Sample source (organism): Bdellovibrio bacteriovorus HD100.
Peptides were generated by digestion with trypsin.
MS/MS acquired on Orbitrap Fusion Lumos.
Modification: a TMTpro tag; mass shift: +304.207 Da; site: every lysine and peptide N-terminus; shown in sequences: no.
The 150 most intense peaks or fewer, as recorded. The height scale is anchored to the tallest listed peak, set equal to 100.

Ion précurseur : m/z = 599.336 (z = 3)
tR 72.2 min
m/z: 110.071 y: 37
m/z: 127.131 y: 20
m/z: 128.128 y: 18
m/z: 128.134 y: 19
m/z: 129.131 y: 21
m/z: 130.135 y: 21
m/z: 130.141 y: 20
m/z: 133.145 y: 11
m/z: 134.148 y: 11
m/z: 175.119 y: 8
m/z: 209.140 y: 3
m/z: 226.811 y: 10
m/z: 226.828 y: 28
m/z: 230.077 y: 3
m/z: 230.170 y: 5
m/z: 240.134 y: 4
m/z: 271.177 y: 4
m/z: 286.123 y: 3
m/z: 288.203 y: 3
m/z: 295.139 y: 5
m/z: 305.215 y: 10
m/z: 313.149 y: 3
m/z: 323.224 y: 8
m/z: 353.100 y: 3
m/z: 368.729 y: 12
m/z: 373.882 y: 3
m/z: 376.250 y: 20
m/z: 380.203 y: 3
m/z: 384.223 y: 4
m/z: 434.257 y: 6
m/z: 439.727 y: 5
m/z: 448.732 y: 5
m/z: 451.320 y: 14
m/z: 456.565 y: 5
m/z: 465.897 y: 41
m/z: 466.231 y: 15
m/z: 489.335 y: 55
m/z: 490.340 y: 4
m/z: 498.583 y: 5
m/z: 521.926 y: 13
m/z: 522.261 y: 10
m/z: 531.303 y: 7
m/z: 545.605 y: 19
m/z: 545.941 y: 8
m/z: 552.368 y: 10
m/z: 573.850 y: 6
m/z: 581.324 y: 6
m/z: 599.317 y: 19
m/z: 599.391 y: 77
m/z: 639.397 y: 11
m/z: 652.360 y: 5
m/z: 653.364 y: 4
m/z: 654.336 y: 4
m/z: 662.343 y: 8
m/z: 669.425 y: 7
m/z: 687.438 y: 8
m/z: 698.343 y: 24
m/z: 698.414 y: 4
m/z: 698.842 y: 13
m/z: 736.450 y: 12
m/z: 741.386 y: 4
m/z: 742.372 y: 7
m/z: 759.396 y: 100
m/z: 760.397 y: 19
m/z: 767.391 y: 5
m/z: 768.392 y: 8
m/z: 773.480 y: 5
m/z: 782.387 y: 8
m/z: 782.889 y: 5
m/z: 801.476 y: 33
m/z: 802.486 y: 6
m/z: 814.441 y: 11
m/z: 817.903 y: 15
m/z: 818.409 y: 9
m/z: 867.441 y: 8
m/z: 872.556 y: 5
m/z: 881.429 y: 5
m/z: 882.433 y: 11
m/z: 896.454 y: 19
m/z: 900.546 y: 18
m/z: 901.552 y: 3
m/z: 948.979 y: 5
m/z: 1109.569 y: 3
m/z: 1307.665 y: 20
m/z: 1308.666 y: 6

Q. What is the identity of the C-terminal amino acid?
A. The residue is arginine (R).

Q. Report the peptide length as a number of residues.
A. 13 residues.

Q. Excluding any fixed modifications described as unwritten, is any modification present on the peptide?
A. No, none to report.

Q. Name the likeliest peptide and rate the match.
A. AIPTNVHPMGWLR (99%)

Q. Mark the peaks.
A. y6 at 759.396 | b2 at 489.335 | imm(H) at 110.071 | b5 at 801.476 | reporter at 130.135 | reporter at 129.131 | reporter at 130.141 | b1 at 376.250 | reporter at 127.131 | y11 at 1307.665 | y6+i at 760.397 | y7 at 896.454 | reporter at 128.134 | b6 at 900.546 | reporter at 128.128 | reporter at 134.148 | reporter at 133.145 | cleaved tag at 305.215 | b4 at 687.438 | y5 at 662.343 | y1 at 175.119 | y6-NH3 at 742.372 | y4 at 531.303 | b4-H2O at 669.425 | b5+i at 802.486 | y11+i at 1308.666 | a5 at 773.480 | y7^2 at 448.732 | internal-PTN-H2O at 295.139 | a6 at 872.556 | y11^2 at 654.336 | b2+i at 490.340 | y2-NH3 at 271.177 | internal-PTN at 313.149 | y6^2 at 380.203 | y2 at 288.203 | y9 at 1109.569 | internal-PMG at 286.123 | b6+i at 901.552

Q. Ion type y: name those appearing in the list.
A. y1, y2, y4, y5, y6, y7, y9 and y11.

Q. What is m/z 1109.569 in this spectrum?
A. You are looking at y9 at m/z 1109.569, which corresponds to the last 9 residues (NVHPMGWLR), charge 1+.

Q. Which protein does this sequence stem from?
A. Citrate synthase (citZ, Q6MQB4), residues 90 to 102.